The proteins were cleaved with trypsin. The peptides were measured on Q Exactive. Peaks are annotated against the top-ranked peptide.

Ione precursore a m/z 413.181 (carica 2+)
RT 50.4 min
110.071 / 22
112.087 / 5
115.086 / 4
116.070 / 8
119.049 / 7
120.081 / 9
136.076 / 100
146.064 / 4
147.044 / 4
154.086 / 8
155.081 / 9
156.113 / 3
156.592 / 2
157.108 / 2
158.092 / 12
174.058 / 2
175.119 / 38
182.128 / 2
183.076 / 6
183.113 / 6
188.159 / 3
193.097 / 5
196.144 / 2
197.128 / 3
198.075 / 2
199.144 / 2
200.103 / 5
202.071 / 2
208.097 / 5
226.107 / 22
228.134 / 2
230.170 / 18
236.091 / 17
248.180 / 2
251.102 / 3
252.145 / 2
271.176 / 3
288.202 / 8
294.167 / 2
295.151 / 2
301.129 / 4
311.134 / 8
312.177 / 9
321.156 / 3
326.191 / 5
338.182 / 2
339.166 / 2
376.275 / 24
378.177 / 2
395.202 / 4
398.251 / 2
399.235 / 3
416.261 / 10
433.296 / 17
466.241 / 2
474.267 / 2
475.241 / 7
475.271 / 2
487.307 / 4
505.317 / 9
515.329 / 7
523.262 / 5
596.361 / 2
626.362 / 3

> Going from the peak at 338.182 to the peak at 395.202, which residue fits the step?
The residue mass of glycine (G) is 57.021, which matches the gap of 57.020.

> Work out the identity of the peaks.
136.076 [immonium Y], 175.119 [y1], 158.092 [y1-NH3], 112.087 [immonium R-NH3], 523.262 [y5], 395.202 [y3], 146.064 [a1], 321.156 [y2-NH3], 157.108 [y1-H2O], 174.058 [b1], 338.182 [y2], 378.177 [y3-NH3], 466.241 [y4]

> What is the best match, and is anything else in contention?
[+42.0106]-MEGAGYR 99%

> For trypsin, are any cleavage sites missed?
No missed sites.

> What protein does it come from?
TBC1 domain family member 17 (TBC1D17, Q9HA65), residues 1 to 7.